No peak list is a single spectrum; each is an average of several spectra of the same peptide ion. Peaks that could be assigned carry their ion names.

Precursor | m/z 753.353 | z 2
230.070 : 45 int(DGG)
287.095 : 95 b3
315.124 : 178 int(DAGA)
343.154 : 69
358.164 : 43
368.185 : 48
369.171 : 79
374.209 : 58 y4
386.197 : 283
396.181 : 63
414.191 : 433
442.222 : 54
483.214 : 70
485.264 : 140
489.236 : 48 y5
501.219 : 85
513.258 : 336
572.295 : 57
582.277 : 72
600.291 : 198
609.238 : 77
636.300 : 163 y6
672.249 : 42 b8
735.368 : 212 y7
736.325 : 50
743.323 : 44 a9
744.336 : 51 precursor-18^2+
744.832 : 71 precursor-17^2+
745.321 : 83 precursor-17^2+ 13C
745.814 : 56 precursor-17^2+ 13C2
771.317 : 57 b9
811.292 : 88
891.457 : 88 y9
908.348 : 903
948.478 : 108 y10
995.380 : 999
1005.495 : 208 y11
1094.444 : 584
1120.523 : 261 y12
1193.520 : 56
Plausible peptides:
- DNGVDGGGVVFDAGAR [99%]
Molecular formula: C62H96N20O24; Calculated monoisotopic mass: 1504.6906 Da; Share of listed intensity explained: 28%; Bond coverage: 10 of 15; Stretches of unproven order: D1-G3, A13-R16

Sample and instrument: Material from Zea mays was analysed. Ions fragmented via CID.